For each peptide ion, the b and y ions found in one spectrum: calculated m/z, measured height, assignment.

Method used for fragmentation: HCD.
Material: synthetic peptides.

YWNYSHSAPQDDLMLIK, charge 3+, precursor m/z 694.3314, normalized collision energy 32
147.11	509 (y1)
260.20	549 (y2)
350.15	729 (b2)
373.28	330 (y3)
426.18	90 (b6^2)
464.19	140 (b3)
469.69	50 (b7^2)
504.32	190 (y4)
536.79	579 (y9^2)
617.41	280 (y5)
684.35	300 (y12^2)
727.87	130 (y13^2)
732.43	240 (y6)
732.79	60 (b12^2)
809.40	150 (y14^2)
847.46	350 (y7)
851.35	50 (b6)
866.42	639 (y15^2)
938.38	100 (b7)
959.46	350 (y16^2)
975.52	190 (y8)
1009.42	150 (b8)
1072.57	999 (y9)
1143.61	270 (y10)
1230.64	350 (y11)

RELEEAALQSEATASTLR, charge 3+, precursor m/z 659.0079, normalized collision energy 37
175.12	140 (y1)
286.15	10 (b2)
288.20	30 (y2)
329.16	20 (b5^2)
364.68	60 (b6^2)
389.25	50 (y3)
399.24	20 (b3)
400.20	50 (b7^2)
456.74	20 (b8^2)
476.28	190 (y4)
528.28	90 (b4)
547.32	220 (y5)
564.29	10 (b10^2)
648.37	330 (y6)
657.32	290 (b5)
719.40	430 (y7)
728.36	440 (b6)
799.39	999 (b7)
848.45	180 (y8)
912.48	320 (b8)
935.48	460 (y9)
1040.54	80 (b9)
1063.54	130 (y10)
1127.57	10 (b10)
1176.62	20 (y11)
1256.61	20 (b11)

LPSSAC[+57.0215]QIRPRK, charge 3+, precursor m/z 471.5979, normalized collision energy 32
211.14	30 (b2)
400.27	20 (y3)
479.27	30 (y7^2)
514.79	50 (y8^2)
558.31	270 (y9^2)
601.82	999 (y10^2)
650.35	509 (y11^2)

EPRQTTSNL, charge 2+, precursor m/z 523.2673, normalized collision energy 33
132.10	655 (y1)
246.14	720 (y2)
333.18	131 (y3)
357.18	33 (b6^2)
434.22	33 (y4)
457.72	49 (b8^2)
511.26	115 (b4)
612.31	344 (b5)
713.36	491 (b6)
800.39	966 (b7)
819.43	98 (y7)
914.43	999 (b8)